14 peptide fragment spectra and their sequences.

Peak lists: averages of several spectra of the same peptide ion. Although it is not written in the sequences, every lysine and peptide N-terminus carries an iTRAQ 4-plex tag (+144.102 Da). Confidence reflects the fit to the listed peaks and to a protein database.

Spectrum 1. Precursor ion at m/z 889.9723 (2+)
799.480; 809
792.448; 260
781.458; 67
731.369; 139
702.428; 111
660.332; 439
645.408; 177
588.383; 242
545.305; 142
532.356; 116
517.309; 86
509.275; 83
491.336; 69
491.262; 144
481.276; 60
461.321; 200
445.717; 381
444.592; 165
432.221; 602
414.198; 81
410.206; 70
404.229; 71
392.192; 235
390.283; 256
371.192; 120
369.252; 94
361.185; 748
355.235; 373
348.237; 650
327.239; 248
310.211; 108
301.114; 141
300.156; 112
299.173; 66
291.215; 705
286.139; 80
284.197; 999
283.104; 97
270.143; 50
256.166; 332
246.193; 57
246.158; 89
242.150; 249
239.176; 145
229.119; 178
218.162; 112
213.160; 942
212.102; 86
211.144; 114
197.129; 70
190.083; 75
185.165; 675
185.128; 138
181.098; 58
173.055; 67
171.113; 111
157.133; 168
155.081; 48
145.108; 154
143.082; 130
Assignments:
- 145.108: tag ion
- 218.162: a1
- 242.150: int(AIG)
- 246.158: b1
- 256.166: int(AAI)
- 291.215: y1
- 300.156: int(DAL)
- 348.237: y2
- 361.185: b2
- 371.192: int(ALDA)
- 404.229: a3
- 432.221: b3
- 461.321: y3
- 517.309: a4
- 532.356: y4
- 545.305: b4
- 660.332: b5
- 731.369: b6
Proposed peptides:
1) TDALDAAGN(+0.98)TTAAIGK: 99%
Molecular formula: C69[13C]6H127N19[15N]2O28
Source protein: Pyrophosphate-energized vacuolar membrane proton pump 1 (AVP1, P31414)
Species: Arabidopsis thaliana

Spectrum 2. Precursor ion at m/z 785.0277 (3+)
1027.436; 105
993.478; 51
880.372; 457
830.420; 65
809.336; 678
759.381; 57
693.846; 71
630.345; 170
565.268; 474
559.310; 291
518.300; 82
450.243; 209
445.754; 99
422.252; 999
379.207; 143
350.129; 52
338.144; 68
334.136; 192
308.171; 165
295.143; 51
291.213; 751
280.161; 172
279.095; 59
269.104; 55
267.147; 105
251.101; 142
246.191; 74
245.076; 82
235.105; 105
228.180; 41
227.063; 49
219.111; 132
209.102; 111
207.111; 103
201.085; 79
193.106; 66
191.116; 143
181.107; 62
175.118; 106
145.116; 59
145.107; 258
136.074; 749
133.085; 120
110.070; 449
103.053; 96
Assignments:
- 110.070: imm. H
- 136.074: imm. Y
- 145.107: tag ion
- 181.107: int(AH-CO)
- 191.116: int(AF-CO)
- 201.085: int(AE)
- 207.111: int(YA-CO)
- 209.102: int(AH)
- 219.111: int(AF)
- 227.063: int(DE-H2O)
- 235.105: int(YA)
- 245.076: int(DE)
- 251.101: int(DY-CO)
- 267.147: int(FF-CO)
- 269.104: int(HM)
- 279.095: int(DY)
- 280.161: y3++
- 291.213: y1
- 295.143: int(FF)
- 308.171: b1
- 334.136: int(DAF)
- 338.144: int(EAH)
- 350.129: int(ADY)
- 379.207: b2
- 422.252: y2
- 450.243: b3
- 559.310: y3
- 565.268: b4
- 630.345: y4
- 759.381: y5
- 809.336: b6
- 830.420: y6
- 880.372: b7
- 993.478: y7
- 1027.436: b8
Proposed peptides:
1) YAADEDAFFADYAEAHMK: 99%
Molecular formula: C101[13C]6H149N23[15N]2O33S
Source protein: L-ascorbate peroxidase 1, cytosolic (APX1, Q05431)
Species: Arabidopsis thaliana

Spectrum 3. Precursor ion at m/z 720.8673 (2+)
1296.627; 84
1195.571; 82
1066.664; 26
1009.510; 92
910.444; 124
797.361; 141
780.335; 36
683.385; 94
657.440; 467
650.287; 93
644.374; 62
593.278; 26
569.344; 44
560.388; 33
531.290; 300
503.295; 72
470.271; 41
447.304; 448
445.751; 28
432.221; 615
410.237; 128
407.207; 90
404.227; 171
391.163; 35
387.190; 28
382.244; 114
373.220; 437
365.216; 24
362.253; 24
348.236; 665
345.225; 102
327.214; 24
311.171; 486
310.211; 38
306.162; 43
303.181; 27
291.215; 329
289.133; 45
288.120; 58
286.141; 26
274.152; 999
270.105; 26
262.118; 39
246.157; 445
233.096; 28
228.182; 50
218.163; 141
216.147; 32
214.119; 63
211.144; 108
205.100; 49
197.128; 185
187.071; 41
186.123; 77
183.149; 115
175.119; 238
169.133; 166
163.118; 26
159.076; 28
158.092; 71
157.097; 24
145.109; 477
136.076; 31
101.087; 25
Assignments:
- 145.109: tag ion
- 158.092: y1-NH3
- 175.119: y1
- 218.163: a1
- 246.157: b1
- 262.118: int(FGG)
- 270.105: int(GET-H2O)
- 286.141: int(GEV)
- 288.120: int(GET)
- 289.133: y2-NH3
- 303.181: b2
- 306.162: y2
- 391.163: int(FGGE)
- 404.227: a3
- 407.207: y3
- 432.221: b3
- 503.295: a4
- 531.290: b4
- 644.374: b5
- 650.287: y6
- 780.335: y7-NH3
- 797.361: y7
- 910.444: y8
- 1009.510: y9
- 1195.571: y11
Proposed peptides:
1) TGEVIFGGETMR: 99%
Molecular formula: C59[13C]3H101N16[15N]O20S
Source protein: Photosystem II CP43 reaction center protein (psbC, P56778)
Species: Arabidopsis thaliana

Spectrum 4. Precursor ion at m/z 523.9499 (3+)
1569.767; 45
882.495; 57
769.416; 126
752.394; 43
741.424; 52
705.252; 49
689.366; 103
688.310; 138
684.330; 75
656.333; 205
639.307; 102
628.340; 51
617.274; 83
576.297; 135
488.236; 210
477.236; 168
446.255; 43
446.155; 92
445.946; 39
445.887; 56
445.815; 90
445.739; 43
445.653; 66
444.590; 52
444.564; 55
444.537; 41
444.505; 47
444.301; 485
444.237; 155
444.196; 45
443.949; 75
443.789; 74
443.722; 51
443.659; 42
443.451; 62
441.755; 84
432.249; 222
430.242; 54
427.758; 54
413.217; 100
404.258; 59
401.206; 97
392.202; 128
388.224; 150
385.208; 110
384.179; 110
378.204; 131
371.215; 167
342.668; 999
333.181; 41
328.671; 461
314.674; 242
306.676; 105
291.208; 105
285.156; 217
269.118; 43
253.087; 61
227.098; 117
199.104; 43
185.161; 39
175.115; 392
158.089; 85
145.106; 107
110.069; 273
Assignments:
- 145.106: tag ion
- 158.089: y1-NH3
- 175.115: y1
- 328.671: b4++
- 384.179: y3-NH3
- 385.208: b5++
- 401.206: y3
- 413.217: b2-NH3
- 430.242: b2
- 441.755: b6++
- 488.236: y4
- 576.297: b9-H2O++
- 617.274: y5
- 628.340: a4
- 639.307: b4-NH3
- 656.333: b4
- 688.310: y6
- 741.424: a5
- 752.394: b5-NH3
- 769.416: b5
- 882.495: b6
Proposed peptides:
1) ERPELLAESPER: 99%
Molecular formula: C64[13C]3H112N19[15N]O23
Source protein: Signal recognition particle subunit SRP54, chloroplastic (FFC, P37107)
Species: Arabidopsis thaliana

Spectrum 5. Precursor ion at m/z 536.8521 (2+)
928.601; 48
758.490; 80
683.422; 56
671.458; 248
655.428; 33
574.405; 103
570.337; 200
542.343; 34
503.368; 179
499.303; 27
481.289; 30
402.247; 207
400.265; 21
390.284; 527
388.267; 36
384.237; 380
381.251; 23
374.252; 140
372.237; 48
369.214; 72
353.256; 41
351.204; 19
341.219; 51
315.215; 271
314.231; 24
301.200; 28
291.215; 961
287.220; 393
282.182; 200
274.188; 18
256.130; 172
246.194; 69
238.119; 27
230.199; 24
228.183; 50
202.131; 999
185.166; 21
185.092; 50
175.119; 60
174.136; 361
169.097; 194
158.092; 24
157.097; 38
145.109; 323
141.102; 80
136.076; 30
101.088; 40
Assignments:
- 141.102: int(PA-CO)
- 145.109: tag ion
- 157.097: int(SP-CO)
- 169.097: int(PA)
- 174.136: a1
- 185.092: int(SP)
- 202.131: b1
- 238.119: int(SPA-H2O)
- 256.130: int(SPA)
- 274.188: y1-NH3
- 282.182: int(PAL)
- 287.220: a2
- 291.215: y1
- 315.215: b2
- 369.214: int(ISPA)
- 374.252: a3
- 381.251: int(PALV)
- 384.237: b3-H2O
- 390.284: y2
- 402.247: b3
- 481.289: b4-H2O
- 499.303: b4
- 503.368: y3
- 542.343: a5
- 570.337: b5
- 574.405: y4
- 655.428: a6
- 671.458: y5
- 683.422: b6
- 758.490: y6
Proposed peptides:
1) GISPALVK: 99%
Molecular formula: C44[13C]6H89N11[15N]2O12
Source protein: Polyprotein of EF-Ts, chloroplastic (PETs, Q9SZD6)
Species: Arabidopsis thaliana

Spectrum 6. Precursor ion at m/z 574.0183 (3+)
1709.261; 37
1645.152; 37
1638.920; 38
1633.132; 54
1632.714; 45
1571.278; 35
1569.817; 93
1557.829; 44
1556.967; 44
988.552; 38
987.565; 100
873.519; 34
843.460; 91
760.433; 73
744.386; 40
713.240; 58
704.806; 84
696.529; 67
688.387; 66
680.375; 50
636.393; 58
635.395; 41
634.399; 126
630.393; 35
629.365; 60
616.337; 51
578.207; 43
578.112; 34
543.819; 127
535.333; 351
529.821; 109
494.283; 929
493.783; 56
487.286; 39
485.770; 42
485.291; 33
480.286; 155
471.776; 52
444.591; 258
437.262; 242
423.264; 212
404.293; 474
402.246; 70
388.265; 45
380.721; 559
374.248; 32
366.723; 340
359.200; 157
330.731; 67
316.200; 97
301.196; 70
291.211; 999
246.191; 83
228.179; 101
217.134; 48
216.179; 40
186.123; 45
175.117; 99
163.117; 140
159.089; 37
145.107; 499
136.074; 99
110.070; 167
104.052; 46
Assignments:
- 104.052: imm. M
- 145.107: tag ion
- 216.179: a1
- 291.211: y1
- 316.200: b3++
- 359.200: b2
- 374.248: int(KE-CO)
- 380.721: b4++
- 402.246: int(KE)
- 404.293: y2
- 437.262: b5++
- 485.770: b6-NH3++
- 494.283: b6++
- 535.333: y3
- 543.819: b7++
- 629.365: int(KELN)
- 634.399: y4
- 635.395: y4 iso1
- 760.433: b4
- 873.519: b5
- 987.565: b6
Proposed peptides:
1) VDKELNVVMIK: 99%
Molecular formula: C69[13C]9H138N17[15N]3O20S
Source protein: Large ribosomal subunit protein uL3c (RPL3A, Q9SKX4)
Species: Arabidopsis thaliana

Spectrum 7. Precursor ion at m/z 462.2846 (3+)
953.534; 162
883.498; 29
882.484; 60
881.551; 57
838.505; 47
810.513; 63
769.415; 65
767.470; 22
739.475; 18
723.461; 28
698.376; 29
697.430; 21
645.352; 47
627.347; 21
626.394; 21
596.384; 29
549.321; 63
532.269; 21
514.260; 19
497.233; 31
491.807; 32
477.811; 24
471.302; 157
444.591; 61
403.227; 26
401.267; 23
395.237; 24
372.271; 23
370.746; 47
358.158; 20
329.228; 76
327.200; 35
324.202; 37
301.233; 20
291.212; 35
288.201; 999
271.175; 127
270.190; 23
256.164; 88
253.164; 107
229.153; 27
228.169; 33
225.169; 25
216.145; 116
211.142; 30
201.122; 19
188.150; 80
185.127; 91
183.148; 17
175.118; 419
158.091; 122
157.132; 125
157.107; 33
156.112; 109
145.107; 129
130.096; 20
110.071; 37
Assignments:
- 145.107: tag ion
- 157.107: y1-H2O
- 157.132: int(LA-CO)
- 158.091: y1-NH3
- 175.118: y1
- 185.127: int(LA)
- 188.150: a1
- 216.145: b1
- 256.164: int(LAA)
- 270.190: y2-H2O
- 271.175: y2-NH3
- 288.201: y2
- 301.233: a2
- 329.228: b2
- 358.158: int(LED)
- 370.746: b6++
- 372.271: a3
- 403.227: y3
- 471.302: b4
- 491.807: b8++
- 514.260: y4-H2O
- 532.269: y4
- 549.321: b9++
- 627.347: y5-H2O
- 645.352: y5
- 723.461: b6-NH3
Proposed peptides:
1) ALAALRLEDLR: 99%
Molecular formula: C58[13C]3H109N18[15N]O17
Source protein: Ribulose bisphosphate carboxylase large chain (rbcL, O03042)
Species: Arabidopsis thaliana

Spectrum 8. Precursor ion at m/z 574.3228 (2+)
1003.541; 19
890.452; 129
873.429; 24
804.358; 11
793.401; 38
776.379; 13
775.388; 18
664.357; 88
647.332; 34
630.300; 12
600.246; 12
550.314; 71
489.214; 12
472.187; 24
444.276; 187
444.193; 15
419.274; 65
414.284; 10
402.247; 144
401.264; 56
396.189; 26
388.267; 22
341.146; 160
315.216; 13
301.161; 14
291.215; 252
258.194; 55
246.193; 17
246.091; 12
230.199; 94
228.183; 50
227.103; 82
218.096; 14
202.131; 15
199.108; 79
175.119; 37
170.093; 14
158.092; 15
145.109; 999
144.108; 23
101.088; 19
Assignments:
- 145.109: tag ion
- 230.199: a1
- 258.194: b1
- 291.215: y1
- 341.146: int(PEN)
- 401.264: y2-H2O
- 402.247: y2-NH3
- 419.274: y2
- 472.187: int(PENM)
- 550.314: y3
- 600.246: int(PENMQ)
- 647.332: y4-NH3
- 664.357: y4
- 775.388: y5-H2O
- 776.379: y5-NH3
- 793.401: y5
- 873.429: y6-NH3
- 890.452: y6
Proposed peptides:
1) IPENMQK: 99%
Molecular formula: C44[13C]6H86N12[15N]2O14S
Source protein: Phosphomethylpyrimidine synthase, chloroplastic (THIC, O82392)
Species: Arabidopsis thaliana

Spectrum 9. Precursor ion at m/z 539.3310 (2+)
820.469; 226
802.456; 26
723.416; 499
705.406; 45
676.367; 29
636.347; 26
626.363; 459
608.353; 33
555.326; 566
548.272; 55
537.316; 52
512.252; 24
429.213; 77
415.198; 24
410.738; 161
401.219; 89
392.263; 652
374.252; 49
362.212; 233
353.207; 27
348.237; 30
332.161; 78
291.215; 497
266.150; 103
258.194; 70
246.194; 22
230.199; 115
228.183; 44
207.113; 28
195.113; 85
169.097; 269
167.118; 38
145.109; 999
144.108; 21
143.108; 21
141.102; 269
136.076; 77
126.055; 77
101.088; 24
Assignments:
- 136.076: imm. Y
- 141.102: int(PA-CO)
- 145.109: tag ion
- 167.118: int(PP-CO)
- 169.097: int(PA)
- 195.113: int(PP)
- 230.199: a1
- 258.194: b1
- 266.150: int(PPA)
- 291.215: y1
- 332.161: int(PAY)
- 353.207: y5-H2O++
- 362.212: y5++
- 374.252: y2-H2O
- 392.263: y2
- 410.738: y6++
- 429.213: int(PPAY)
- 537.316: y3-H2O
- 555.326: y3
- 608.353: y4-H2O
- 626.363: y4
- 705.406: y5-H2O
- 723.416: y5
- 802.456: y6-H2O
- 820.469: y6
Proposed peptides:
1) IPPAYTK: 99%
Molecular formula: C46[13C]6H84N10[15N]2O12
Source protein: Ribulose bisphosphate carboxylase large chain (rbcL, O03042)
Species: Arabidopsis thaliana

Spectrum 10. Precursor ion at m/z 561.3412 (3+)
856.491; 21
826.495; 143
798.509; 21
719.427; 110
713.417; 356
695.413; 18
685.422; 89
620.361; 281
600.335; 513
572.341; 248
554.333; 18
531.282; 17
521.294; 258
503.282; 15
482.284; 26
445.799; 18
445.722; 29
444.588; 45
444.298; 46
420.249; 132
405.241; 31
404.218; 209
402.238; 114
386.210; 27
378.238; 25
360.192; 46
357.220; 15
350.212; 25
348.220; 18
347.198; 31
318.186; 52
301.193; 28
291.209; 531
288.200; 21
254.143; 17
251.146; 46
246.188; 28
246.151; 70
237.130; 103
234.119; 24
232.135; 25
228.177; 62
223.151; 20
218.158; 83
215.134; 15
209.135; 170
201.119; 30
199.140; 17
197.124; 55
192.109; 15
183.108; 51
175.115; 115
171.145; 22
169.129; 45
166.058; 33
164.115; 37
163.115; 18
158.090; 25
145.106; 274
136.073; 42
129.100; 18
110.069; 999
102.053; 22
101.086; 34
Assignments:
- 102.053: imm. E
- 110.069: imm. H
- 145.106: tag ion
- 169.129: int(PV-CO)
- 171.145: int(VV-CO)
- 183.108: int(VT-H2O)
- 197.124: int(PV)
- 199.140: int(VV)
- 201.119: int(VT)
- 209.135: int(HV-CO)
- 218.158: a1
- 223.151: int(IH-CO)
- 237.130: int(HV)
- 246.151: b1
- 251.146: int(IH)
- 254.143: int(GPV)
- 291.209: y1
- 347.198: b2
- 350.212: int(IHV)
- 386.210: b3-H2O
- 402.238: y2-H2O
- 404.218: b3
- 420.249: y2
- 482.284: b8++
- 503.282: y3-H2O
- 521.294: y3
- 572.341: b10-H2O++
- 600.335: b5
- 620.361: y4
- 685.422: a6
- 695.413: b6-H2O
- 713.417: b6
- 719.427: y5
- 798.509: a7
- 826.495: b7
- 856.491: y6
Proposed peptides:
1) TTGPVLIHVVTEK: 99%
Molecular formula: C71[13C]6H132N18[15N]2O21
Source protein: 1-deoxy-D-xylulose-5-phosphate synthase, chloroplastic (DXS, Q38854)
Species: Arabidopsis thaliana

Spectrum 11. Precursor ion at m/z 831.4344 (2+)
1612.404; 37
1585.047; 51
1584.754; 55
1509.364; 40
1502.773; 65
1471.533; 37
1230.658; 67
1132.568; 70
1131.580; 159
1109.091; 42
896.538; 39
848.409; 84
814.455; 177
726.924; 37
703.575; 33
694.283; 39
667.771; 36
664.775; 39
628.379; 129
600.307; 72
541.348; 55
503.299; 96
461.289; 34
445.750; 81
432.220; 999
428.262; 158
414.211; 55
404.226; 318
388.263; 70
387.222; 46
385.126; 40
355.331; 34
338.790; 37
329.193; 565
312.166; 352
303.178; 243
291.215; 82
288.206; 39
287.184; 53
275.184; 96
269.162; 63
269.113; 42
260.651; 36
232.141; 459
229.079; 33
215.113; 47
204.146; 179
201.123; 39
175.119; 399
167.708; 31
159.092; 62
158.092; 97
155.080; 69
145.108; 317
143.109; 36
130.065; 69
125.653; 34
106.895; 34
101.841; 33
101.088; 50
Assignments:
- 145.108: tag ion
- 155.080: int(PG)
- 158.092: y1-NH3
- 159.092: imm. W
- 175.119: y1
- 201.123: int(SI)
- 204.146: a1
- 215.113: y2-NH3
- 232.141: b1
- 275.184: a2
- 303.178: b2
- 312.166: y3-NH3
- 329.193: y3
- 404.226: a3
- 414.211: b3-H2O
- 428.262: y4
- 432.220: b3
- 541.348: y5
- 600.307: b5-H2O
- 628.379: y6
- 814.455: y7
- 848.409: b7
- 1131.580: y10
- 1132.568: y10 iso1
- 1230.658: y11
Proposed peptides:
1) SAEVSTEWSIVPGR: 99%
Molecular formula: C70[13C]3H116N19[15N]O24
Source protein: Protein TOC75-3, chloroplastic (TOC75-3, Q9STE8)
Species: Arabidopsis thaliana

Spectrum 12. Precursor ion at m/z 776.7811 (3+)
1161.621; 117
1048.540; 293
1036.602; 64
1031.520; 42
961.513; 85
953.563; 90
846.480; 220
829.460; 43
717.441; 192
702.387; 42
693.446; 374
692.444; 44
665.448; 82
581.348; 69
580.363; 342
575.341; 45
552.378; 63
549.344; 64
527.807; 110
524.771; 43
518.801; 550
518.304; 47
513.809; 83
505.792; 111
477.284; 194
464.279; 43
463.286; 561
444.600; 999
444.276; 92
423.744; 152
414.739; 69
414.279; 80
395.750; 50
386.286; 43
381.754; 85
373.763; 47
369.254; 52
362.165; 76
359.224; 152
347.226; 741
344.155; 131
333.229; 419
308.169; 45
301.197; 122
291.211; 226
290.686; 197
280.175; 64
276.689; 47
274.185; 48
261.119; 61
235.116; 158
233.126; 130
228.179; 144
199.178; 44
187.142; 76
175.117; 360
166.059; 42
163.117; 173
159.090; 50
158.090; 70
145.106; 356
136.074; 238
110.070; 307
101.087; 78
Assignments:
- 136.074: imm. Y
- 145.106: tag ion
- 158.090: y1-NH3
- 175.117: y1
- 233.126: int(PY-CO)
- 261.119: int(PY)
- 274.185: y2
- 280.175: a1
- 290.686: b2++
- 308.169: b1
- 344.155: int(PYT-H2O)
- 347.226: b3++
- 359.224: y5++
- 362.165: int(PYT)
- 386.286: int(KL)
- 395.750: b4++
- 414.739: y6-H2O++
- 423.744: y6++
- 477.284: b5++
- 518.801: b6-H2O++
- 524.771: y8++
- 527.807: b6++
- 575.341: b7-H2O++
- 580.363: b2
- 665.448: a3
- 693.446: b3
- 717.441: y5
- 829.460: y6-NH3
- 846.480: y6
- 953.563: b5
- 961.513: y7
- 1031.520: y8-NH3
- 1036.602: b6-H2O
- 1048.540: y8
- 1161.621: y9
Proposed peptides:
1) YKLPYTLLSDEGNKVR: 99%
Molecular formula: C98[13C]9H174N25[15N]3O29
Source protein: Peroxiredoxin Q, chloroplastic (PRXQ, Q9LU86)
Species: Arabidopsis thaliana

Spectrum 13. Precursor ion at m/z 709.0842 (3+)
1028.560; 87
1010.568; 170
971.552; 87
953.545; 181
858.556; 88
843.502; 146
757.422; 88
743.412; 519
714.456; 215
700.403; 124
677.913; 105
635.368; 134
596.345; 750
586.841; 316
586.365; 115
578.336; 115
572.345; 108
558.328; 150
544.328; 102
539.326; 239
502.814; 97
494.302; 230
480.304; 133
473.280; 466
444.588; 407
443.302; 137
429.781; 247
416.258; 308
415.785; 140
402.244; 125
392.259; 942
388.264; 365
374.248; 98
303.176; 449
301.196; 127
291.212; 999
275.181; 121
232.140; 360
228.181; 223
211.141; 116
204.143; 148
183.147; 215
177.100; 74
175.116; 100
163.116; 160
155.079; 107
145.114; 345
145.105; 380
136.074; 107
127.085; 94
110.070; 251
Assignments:
- 127.085: int(GP-CO)
- 145.105: tag ion
- 155.079: int(GP)
- 183.147: int(PL-CO)
- 204.143: a1
- 211.141: int(PL)
- 232.140: b1
- 275.181: a2
- 291.212: y1
- 303.176: b2
- 374.248: y2-H2O
- 388.264: a3
- 392.259: y2
- 402.244: int(KE)
- 416.258: b3
- 429.781: b6++
- 443.302: int(GLK)
- 473.280: b4
- 494.302: b7++
- 539.326: y3
- 558.328: b8++
- 572.345: int(GLKE)
- 578.336: y4-H2O
- 586.365: b5
- 586.841: b9++
- 596.345: y4
- 635.368: b10++
- 743.412: y5
- 858.556: b6
- 953.545: y7
- 1010.568: y8
Proposed peptides:
1) SALGLKEQGPLFGFTK: 99%
Molecular formula: C91[13C]9H161N22[15N]3O25
Source protein: Photosystem II 22 kDa protein, chloroplastic (PSBS, Q9XF91)
Species: Arabidopsis thaliana

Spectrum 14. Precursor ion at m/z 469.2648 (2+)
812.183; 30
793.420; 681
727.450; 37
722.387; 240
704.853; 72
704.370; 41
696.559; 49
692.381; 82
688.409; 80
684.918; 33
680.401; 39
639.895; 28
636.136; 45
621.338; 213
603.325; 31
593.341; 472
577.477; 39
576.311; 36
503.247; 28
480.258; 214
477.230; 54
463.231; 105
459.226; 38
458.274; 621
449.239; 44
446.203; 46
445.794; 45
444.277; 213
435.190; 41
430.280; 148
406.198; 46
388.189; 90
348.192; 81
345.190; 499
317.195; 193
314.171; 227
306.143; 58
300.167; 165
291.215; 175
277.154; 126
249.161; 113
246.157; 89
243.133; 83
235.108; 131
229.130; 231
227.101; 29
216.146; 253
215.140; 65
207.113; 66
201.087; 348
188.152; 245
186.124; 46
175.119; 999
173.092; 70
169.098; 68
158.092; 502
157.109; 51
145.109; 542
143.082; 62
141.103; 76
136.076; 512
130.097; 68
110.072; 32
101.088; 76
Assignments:
- 136.076: imm. Y
- 143.082: int(AA)
- 145.109: tag ion
- 157.109: y1-H2O
- 158.092: y1-NH3
- 175.119: y1
- 188.152: a1
- 207.113: int(YA-CO)
- 215.140: int(EL-CO)
- 216.146: b1
- 229.130: y2-NH3
- 235.108: int(YA)
- 243.133: int(EL)
- 246.157: y2
- 249.161: int(LY-CO)
- 277.154: int(LY)
- 300.167: y3-NH3
- 306.143: int(YAA)
- 317.195: y3
- 345.190: b2
- 348.192: int(LYA)
- 388.189: int(ELY-H2O)
- 406.198: int(ELY)
- 430.280: a3
- 458.274: b3
- 463.231: y4-NH3
- 477.230: int(ELYA)
- 480.258: y4
- 576.311: y5-NH3
- 593.341: y5
- 603.325: b4-H2O
- 621.338: b4
- 692.381: b5
- 704.370: y6-H2O
- 722.387: y6
Proposed peptides:
1) AELYAAR: 99%
Molecular formula: C39[13C]3H68N11[15N]O12
Source protein: Magnesium-chelatase subunit ChlD, chloroplastic (CHLD, Q9SJE1)
Species: Arabidopsis thaliana

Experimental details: This one is from Arabidopsis thaliana. The technique used to fragment the peptides was HCD.